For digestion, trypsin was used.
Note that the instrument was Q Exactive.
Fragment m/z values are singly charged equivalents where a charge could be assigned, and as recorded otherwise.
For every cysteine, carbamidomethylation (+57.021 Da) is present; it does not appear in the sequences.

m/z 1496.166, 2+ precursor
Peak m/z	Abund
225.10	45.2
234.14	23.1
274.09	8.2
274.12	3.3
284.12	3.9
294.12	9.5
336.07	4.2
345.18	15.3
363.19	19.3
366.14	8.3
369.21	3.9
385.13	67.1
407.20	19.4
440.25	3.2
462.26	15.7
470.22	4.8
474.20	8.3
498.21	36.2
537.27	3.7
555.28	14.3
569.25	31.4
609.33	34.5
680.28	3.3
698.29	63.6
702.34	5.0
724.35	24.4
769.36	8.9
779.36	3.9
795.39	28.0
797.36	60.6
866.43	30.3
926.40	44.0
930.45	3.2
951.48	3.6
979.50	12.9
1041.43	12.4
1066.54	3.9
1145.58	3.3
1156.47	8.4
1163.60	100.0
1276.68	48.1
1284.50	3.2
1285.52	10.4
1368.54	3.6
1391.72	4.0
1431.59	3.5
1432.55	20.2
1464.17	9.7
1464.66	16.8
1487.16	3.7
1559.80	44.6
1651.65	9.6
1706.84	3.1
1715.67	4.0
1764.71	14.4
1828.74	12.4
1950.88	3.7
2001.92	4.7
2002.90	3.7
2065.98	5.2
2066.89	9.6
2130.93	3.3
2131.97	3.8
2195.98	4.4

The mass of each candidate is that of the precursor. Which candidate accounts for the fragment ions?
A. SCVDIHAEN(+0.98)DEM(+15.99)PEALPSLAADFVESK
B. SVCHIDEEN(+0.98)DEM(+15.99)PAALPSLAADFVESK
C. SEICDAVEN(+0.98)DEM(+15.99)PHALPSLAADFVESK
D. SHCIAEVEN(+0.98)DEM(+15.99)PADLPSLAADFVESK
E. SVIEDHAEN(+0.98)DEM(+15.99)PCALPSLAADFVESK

SHCIAEVEN(+0.98)DEM(+15.99)PADLPSLAADFVESK (D).

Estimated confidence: almost certain
Matched peaks: 225.10: b2, 234.14: y2, 274.12: int(CI), 284.12: int(PAD), 345.18: y3-H2O, 363.19: y3, 369.21: int(PSLA), 385.13: b3, 440.25: int(PSLAA), 462.26: y4, 470.22: a4, 474.20: int(CIAE), 498.21: b4, 555.28: int(PSLAAD), 569.25: b5, 609.33: y5, 680.28: b6-H2O, 698.29: b6, 724.35: y6, 769.36: a7, 779.36: b7-H2O, 795.39: y7, 797.36: b7, 866.43: y8, 926.40: b8, 979.50: y9, 1041.43: b9, 1066.54: y10, 1145.58: y11-H2O, 1163.60: y11, 1276.68: y12, 1368.54: b12-CH4SO, 1391.72: y13, 1432.55: b12, 1464.17: precursor-CH4SO 2+, 1487.16: precursor-H2O 2+, 1559.80: y15, 1651.65: b15-CH4SO, 1706.84: y16, 1715.67: b15, 1828.74: b16, 1950.88: y18, 2001.92: y19-CH4SO